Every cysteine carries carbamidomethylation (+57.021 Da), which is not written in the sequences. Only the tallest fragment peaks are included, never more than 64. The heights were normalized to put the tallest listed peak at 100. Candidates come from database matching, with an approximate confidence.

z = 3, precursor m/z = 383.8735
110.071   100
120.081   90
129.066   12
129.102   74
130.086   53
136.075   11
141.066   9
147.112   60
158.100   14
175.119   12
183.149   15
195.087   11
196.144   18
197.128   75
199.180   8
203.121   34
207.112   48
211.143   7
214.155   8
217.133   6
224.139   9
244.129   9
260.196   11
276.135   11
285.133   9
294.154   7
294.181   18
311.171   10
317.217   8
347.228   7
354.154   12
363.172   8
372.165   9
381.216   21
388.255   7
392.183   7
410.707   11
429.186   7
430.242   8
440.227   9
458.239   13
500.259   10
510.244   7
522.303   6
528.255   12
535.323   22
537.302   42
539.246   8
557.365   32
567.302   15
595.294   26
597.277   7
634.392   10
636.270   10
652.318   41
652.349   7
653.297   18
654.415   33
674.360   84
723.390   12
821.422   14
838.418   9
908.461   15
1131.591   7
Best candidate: QLSFHGVSFK
Estimated confidence: very high
Mods: none | Precursor error: +0.7 ppm | Share of listed intensity explained: 58% | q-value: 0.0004 | Precursor neutral mass: 1148.599 Da
Peak annotations:
110.071   100 (H immonium)
120.081   90 (F immonium)
129.066   12 (none)
129.102   74 (y1-H2O)
130.086   53 (y1-NH3)
136.075   11 (none)
141.066   9 (none)
147.112   60 (y1)
158.100   14 (none)
175.119   12 (none)
183.149   15 (none)
195.087   11 (HG internal)
196.144   18 (none)
197.128   75 (none)
199.180   8 (none)
203.121   34 (none)
207.112   48 (none)
211.143   7 (none)
214.155   8 (a2)
217.133   6 (none)
224.139   9 (b2-H2O)
244.129   9 (GVS internal)
260.196   11 (none)
276.135   11 (none)
285.133   9 (FH internal)
294.154   7 (HGV internal)
294.181   18 (y2)
311.171   10 (b3-H2O)
317.217   8 (none)
347.228   7 (none)
354.154   12 (SFH-H2O internal)
363.172   8 (none)
372.165   9 (SFH internal)
381.216   21 (y3)
388.255   7 (none)
392.183   7 (none)
410.707   11 (none)
429.186   7 (SFHG internal)
430.242   8 (none)
440.227   9 (none)
458.239   13 (b4-H2O)
500.259   10 (none)
510.244   7 (none)
522.303   6 (none)
528.255   12 (none)
535.323   22 (none)
537.302   42 (y5)
539.246   8 (none)
557.365   32 (none)
567.302   15 (none)
595.294   26 (b5-H2O)
597.277   7 (none)
634.392   10 (none)
636.270   10 (none)
652.318   41 (b6-H2O)
652.349   7 (none)
653.297   18 (b6-NH3)
654.415   33 (none)
674.360   84 (y6)
723.390   12 (none)
821.422   14 (y7)
838.418   9 (b8-H2O)
908.461   15 (y8)
1131.591   7 (none)

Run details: Species listed for the study: Spodoptera frugiperda and Trichoplusia ni. The sample: strain: Sf21; material: cells; extract: tryptic peptides, high pH reversed-phase prefractionated; method: MaxQuant Andromeda peak list, HCD FTMS. Protein cleavage by trypsin. These are deconvoluted peaks, so an ion of higher charge, the precursor included, can appear at its 1+ m/z.